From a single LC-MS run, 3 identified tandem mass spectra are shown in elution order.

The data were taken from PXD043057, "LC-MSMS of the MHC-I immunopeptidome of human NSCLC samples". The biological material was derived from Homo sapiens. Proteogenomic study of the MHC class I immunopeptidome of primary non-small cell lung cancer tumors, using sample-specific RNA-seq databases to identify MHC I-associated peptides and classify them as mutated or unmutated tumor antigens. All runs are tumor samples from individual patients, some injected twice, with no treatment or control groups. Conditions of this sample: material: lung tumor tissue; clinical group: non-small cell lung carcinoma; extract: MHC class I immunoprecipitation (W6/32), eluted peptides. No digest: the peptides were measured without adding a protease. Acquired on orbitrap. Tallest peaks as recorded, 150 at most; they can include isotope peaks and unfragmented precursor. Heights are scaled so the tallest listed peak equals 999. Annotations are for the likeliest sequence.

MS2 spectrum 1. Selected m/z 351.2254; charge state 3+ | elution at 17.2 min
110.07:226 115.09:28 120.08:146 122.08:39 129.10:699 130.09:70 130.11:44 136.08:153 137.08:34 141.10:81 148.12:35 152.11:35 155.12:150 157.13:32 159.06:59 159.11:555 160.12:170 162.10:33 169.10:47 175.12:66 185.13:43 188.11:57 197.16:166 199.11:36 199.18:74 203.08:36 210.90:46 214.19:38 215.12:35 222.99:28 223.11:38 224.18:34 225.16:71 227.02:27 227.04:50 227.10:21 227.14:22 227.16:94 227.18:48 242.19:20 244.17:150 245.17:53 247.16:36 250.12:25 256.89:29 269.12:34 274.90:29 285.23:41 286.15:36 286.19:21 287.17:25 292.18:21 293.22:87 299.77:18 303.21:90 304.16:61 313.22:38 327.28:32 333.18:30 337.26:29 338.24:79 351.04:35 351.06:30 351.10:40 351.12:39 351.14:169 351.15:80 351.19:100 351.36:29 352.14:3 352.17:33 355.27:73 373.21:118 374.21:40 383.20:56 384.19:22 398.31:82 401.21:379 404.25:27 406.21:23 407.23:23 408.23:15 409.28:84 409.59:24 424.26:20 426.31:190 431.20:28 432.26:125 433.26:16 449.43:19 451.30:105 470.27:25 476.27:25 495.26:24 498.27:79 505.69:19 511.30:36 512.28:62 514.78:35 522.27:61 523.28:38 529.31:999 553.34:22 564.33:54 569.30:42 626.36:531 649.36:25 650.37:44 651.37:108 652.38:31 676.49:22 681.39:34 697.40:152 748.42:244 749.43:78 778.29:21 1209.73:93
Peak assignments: y2 (303.21) | y2^2+ (152.11) | y3 (432.26) | y4 (529.31) | y5 (626.36) | y6 (697.40) | b2 (242.19) | b3 (355.27) | b4 (426.31) | y1-H2O (129.10) | y1-NH3 (130.09) | y2-NH3 (286.19) | y4-H2O (511.30) | y4-NH3 (512.28) | b2-H2O (224.18) | b2-NH3 (225.16) | b3-H2O (337.26) | b3-NH3 (338.24) | b4-NH3 (409.28) | a2 (214.19) | a3 (327.28) | a4 (398.31) | int PER (383.20) | y1-H2O isotope (130.11) | y3 isotope (433.26)
Putative peptide: KIIAPPERK
Chance of being right: 0.99
Also possible: none close
Theoretical neutral mass: 1050.6550 Da | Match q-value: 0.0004 | Neutral mass: 1050.654 Da | Residues the ladder does not order: K1-I2, R8-K9

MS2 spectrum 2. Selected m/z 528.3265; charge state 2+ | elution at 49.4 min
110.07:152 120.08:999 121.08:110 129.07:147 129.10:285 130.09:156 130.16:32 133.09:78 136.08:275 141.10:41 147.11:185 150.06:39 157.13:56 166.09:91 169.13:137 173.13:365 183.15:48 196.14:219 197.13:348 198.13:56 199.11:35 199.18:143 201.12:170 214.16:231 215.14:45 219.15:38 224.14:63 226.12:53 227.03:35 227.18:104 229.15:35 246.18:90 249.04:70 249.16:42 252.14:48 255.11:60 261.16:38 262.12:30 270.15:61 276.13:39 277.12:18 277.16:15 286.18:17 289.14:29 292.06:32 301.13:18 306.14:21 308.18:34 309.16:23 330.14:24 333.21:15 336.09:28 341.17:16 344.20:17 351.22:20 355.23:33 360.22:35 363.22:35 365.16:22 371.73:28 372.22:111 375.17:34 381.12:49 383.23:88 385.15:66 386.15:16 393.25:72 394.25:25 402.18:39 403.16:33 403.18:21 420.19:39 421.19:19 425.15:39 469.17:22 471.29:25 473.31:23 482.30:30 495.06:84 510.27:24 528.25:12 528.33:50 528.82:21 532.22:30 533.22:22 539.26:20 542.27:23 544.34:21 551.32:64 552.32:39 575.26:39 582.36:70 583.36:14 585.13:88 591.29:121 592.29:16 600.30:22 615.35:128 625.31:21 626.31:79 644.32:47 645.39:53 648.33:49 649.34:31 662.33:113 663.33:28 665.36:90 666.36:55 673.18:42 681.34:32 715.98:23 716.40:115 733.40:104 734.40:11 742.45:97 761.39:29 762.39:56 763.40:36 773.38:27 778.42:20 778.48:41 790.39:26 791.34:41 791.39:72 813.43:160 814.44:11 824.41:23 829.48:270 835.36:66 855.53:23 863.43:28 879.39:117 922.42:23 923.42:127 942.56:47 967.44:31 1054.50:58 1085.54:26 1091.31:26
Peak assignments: y1 (147.11) | y2 (261.16) | y3 (360.22) | y4 (473.31) | y5 (544.34) | y6 (645.39) | y7 (742.45) | y7^2+ (371.73) | y8 (855.53) | b2 (201.12) | y1-H2O (129.10) | y1-NH3 (130.09) | b4-H2O (393.25) | a2 (173.13) | precursor^2+ (528.33) | b4-H2O isotope (394.25)
Putative peptide: SILPTAIVNK
Chance of being right: 0.90
Also possible: none close
Theoretical neutral mass: 1054.6386 Da | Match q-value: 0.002 | Neutral mass: 1054.638 Da | Residues the ladder does not order: S1-I2

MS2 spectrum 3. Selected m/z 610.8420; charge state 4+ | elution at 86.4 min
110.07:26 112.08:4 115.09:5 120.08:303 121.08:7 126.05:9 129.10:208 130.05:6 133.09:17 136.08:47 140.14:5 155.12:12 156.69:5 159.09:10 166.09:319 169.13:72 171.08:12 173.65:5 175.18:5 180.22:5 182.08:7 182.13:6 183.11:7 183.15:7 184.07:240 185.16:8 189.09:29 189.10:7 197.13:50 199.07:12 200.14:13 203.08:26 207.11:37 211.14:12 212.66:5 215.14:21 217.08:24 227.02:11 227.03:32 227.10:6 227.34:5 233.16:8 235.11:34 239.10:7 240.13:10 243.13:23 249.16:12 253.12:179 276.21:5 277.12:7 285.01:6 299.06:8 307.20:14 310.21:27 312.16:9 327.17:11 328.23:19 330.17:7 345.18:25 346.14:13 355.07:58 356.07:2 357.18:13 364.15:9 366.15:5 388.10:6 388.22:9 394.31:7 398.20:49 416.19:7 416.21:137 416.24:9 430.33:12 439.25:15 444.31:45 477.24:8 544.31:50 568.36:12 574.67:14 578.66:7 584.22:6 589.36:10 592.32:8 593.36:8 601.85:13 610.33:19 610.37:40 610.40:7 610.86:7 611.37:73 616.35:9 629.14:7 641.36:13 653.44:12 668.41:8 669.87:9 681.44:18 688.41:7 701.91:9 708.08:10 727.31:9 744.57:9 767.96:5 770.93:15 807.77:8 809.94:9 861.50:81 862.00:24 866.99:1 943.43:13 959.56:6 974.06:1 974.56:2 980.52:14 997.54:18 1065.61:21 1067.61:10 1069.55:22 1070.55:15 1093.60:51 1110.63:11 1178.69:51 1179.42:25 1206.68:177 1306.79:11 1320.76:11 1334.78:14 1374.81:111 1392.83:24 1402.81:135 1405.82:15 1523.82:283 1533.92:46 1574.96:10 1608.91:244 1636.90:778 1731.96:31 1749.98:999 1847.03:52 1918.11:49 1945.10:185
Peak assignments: y1 (166.09) | y2 (253.12) | y9 (974.56) | b2 (217.08) | b3 (345.18) | b4 (416.21) | b5 (544.31) | b6 (641.36) | b10 (1069.55) | b12^2+ (669.87) | b14 (1523.82) | b15 (1636.90) | b16 (1749.98) | b17 (1847.03) | b17^3+ (616.35) | y2-H2O (235.11) | y3-H2O (364.15) | y4-H2O (477.24) | b2-H2O (199.07) | b3-H2O (327.17) | b4-H2O (398.20) | b15-H2O^2+ (809.94) | b16-H2O (1731.96) | b16-NH3^2+ (866.99) | a2 (189.09) | a4 (388.22) | a15 (1608.91) | int PV-CO (169.13) | int LP-CO (183.15) | int PV (197.13) | int KA (200.14) | int LP (211.14) | int LE-CO (215.14) | int LE (243.13) | int LPV (310.21) | int LES-H2O (312.16) | int KAK (328.23) | int LES (330.17) | int PVLE (439.25) | imm(F) (120.08) | imm(F) isotope (121.08) | b10 isotope (1070.55)
Putative peptide: SEKAKPALEDLRQGLLPVLESF
Chance of being right: 0.99
Also possible: none close
Theoretical neutral mass: 2439.3373 Da | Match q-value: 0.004 | Neutral mass: 2439.339 Da | Residues the ladder does not order: S1-E2, A7-D10, L11-R12, V18-E20